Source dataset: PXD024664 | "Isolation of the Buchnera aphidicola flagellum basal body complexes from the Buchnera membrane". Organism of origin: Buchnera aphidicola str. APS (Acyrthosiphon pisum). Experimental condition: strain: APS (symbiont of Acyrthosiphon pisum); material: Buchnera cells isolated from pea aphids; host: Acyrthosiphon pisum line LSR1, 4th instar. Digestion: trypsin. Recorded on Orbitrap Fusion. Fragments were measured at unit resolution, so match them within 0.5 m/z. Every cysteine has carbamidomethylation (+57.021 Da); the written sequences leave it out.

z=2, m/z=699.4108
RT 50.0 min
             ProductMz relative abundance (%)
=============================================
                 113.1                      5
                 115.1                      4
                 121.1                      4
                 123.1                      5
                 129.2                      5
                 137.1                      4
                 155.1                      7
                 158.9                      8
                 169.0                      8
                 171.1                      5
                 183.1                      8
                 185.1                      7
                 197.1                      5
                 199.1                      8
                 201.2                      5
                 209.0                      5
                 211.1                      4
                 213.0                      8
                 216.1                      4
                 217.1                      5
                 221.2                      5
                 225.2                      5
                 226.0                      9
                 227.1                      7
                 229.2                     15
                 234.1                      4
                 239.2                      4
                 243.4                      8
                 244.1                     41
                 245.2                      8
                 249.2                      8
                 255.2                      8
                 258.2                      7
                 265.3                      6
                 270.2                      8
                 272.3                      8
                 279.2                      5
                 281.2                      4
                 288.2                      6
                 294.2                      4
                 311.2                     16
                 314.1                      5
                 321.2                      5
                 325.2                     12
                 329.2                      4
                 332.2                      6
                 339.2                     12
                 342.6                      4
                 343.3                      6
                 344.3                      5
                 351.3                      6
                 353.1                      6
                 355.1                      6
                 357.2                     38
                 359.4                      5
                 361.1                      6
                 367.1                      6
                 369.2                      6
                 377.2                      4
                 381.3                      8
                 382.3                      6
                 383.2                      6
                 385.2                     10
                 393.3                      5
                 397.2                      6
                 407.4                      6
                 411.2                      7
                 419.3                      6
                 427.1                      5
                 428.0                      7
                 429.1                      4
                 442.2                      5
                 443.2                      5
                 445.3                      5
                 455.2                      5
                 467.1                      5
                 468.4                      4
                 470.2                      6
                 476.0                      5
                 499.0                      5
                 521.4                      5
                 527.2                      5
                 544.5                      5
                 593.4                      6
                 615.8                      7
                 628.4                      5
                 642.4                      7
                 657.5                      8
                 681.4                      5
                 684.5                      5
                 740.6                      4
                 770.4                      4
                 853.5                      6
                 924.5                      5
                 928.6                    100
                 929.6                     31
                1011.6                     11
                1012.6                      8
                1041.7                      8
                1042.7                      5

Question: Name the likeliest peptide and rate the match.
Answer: ENIIPFSIVIPR
Posterior probability: 0.99

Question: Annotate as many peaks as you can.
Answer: {"a2": 216.1, "b2-H2O": 226.0, "b2": 244.1, "y2-NH3": 255.2, "y2": 272.3, "a3": 329.2, "b3-H2O": 339.2, "b3": 357.2, "y3": 385.2, "y6": 684.5, "y8": 928.6, "y8 isotope": 929.6, "y9": 1041.7, "y9 isotope": 1042.7}

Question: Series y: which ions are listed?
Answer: y2, y3, y6, y8 and y9.

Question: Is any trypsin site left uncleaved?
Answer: There are none.

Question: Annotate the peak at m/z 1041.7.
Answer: The m/z 1041.7 peak is y9, meaning the last 9 residues (IPFSIVIPR), charge 1+.

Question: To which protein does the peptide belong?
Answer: Beta sliding clamp (dnaN, P57127), residues 186 to 197.